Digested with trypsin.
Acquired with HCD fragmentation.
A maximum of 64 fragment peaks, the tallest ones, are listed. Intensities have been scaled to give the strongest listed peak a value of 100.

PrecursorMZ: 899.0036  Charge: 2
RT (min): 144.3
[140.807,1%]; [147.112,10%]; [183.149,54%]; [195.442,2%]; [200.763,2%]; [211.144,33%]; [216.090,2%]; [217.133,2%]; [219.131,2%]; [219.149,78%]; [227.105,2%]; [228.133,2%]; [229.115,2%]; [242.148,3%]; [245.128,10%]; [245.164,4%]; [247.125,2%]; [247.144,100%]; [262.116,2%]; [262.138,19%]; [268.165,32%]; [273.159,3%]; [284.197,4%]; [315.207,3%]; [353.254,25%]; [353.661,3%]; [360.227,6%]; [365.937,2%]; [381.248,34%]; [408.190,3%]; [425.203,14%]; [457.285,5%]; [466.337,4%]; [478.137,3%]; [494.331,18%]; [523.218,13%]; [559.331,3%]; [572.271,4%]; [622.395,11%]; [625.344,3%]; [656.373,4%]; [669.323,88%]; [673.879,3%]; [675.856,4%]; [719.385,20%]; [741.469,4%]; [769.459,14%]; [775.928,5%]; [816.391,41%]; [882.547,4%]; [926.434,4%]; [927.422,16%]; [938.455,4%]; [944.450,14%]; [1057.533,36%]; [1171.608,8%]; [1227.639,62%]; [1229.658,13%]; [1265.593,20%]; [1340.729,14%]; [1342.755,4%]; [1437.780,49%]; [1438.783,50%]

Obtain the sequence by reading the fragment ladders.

The precursor at m/z 899.0036, charge 2+, has a neutral mass of 1795.993 Da.

With water plus a proton (19.018) as the starting point, the y ladder from the C-terminus reads:
y1 147.112: +128.094 = K
y2 262.138: +115.026 = D
y3 425.203: +163.065 = Y
y4 572.271: +147.068 = F
y5 669.323: +97.052 = P
y6 816.391: +147.068 = F
y7 944.450: +128.059 = Q
y8 1057.533: +113.083 = L/I
y10 1227.639: +170.106 = a gap that may be A + V, or G + L/I (this step gives no order)
y11 1340.729: +113.090 = L/I
y12 1437.780: +97.051 = P
MH+ exceeds the last y ion by 359.22, corresponding to an unresolved gap

From the N-terminus, the b series, with one proton (1.007) as its origin:
b2 247.144: +246.137 = a gap that may be F + V (this step gives no order)
b3 360.227: +113.083 = L/I

Result: <gap 246.137>LPL<gap 170.106>LQFPFYDK, incomplete where a mass is shown. Read L as L or I.

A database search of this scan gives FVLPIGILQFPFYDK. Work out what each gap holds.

FV accounts for the 246.137 gap (calc. 246.137).
GI accounts for the 170.106 gap (calc. 170.106).
Peptide mass: 1795.991 Da (calculated).

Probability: 0.99
Labelled peaks: 247.14 b2, 669.32 y5, 219.15 a2, 1227.64 y10, 183.15 int. LP-CO, 1438.78 y12 isotope, 1437.78 y12, 816.39 y6, 1057.53 y8, 381.25 int. LPIG, 211.14 int. LP, 268.17 int. PIG, 719.39 y12 2+, 262.14 y2, 494.33 int. PIGIL, 927.42 y7-NH3, 1340.73 y11, 944.45 y7, 425.20 y3, 523.22 int. PFYD, 622.40 int. PIGILQ, 245.13 int. FP, 147.11 y1, 360.23 b3, 775.93 y13 2+, 926.43 y7-H2O, 572.27 y4, 284.20 int. IGI, 408.19 int. PFY, 242.15 int. LQ, 217.13 int. FP-CO